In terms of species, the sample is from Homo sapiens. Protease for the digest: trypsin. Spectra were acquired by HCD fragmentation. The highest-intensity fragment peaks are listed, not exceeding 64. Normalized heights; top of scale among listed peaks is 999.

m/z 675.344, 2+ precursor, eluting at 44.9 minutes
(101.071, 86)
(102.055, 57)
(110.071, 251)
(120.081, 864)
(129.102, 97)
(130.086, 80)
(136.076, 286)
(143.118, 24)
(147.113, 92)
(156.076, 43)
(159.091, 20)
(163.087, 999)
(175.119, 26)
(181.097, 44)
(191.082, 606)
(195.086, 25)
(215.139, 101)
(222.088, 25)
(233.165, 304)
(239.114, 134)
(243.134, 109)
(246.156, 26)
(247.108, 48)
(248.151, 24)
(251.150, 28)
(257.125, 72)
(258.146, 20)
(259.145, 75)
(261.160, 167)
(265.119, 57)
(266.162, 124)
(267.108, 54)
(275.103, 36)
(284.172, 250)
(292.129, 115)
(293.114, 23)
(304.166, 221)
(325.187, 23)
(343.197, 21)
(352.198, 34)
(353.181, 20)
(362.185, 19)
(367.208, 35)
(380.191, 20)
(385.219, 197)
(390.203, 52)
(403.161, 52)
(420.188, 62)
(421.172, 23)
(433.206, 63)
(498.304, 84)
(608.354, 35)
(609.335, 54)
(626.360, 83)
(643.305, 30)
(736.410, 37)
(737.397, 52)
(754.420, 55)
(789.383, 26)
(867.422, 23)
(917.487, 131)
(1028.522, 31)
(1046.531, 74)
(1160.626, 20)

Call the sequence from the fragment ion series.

The precursor has m/z 675.344 and charge 2+, which gives a neutral mass of 1348.673 Da.

y series | from C-terminus | start H2O + H+ (19.018):
y1 147.113: +128.095 = K
y2 284.172: +137.059 = H
y3 385.219: +101.047 = T
y4 498.304: +113.085 = L/I
y5 626.360: +128.056 = Q
y6 754.420: +128.060 = Q
y7 917.487: +163.067 = Y
y8 1046.531: +129.044 = E
Last y ion to MH+: 303.15 = a gap consistent with F + R, or M(+15.99) + R

b series, read from the N-terminus, beginning at a proton (1.007):
b1 191.082: +190.075 = F with the terminal +43.01
b2 304.166: +113.084 = L/I
b3 433.206: +129.040 = E

The matched peptide is [+43.0058]-FLEYQQLTHK, calculated mass 1348.678 Da. Telling L from I takes more than these masses.

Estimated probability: 99%
Ion assignments: {"147.113": "y_1", "284.172": "y_2", "385.219": "y_3", "498.304": "y_4", "626.360": "y_5", "754.420": "y_6", "917.487": "y_7", "1046.531": "y_8", "191.082": "b_1", "304.166": "b_2", "433.206": "b_3", "129.102": "y_1-H2O", "130.086": "y_1-NH3", "266.162": "y_2-H2O", "367.208": "y_3-H2O", "608.354": "y_5-H2O", "609.335": "y_5-NH3", "736.410": "y_6-H2O", "737.397": "y_6-NH3", "1028.522": "y_8-H2O", "163.087": "a_1", "215.139": "int. LT", "239.114": "int. TH", "243.134": "int. LE", "257.125": "int. QQ", "265.119": "int. EY-CO", "275.103": "int. EY-H2O", "292.129": "int. YQ", "293.114": "int. EY", "325.187": "int. QLT-H2O", "343.197": "int. QLT", "352.198": "int. LTH", "403.161": "int. EYQ-H2O", "420.188": "int. YQQ", "421.172": "int. EYQ", "101.071": "Imm-Q", "102.055": "Imm-E", "110.071": "Imm-H", "120.081": "Imm-F", "136.076": "Imm-Y"}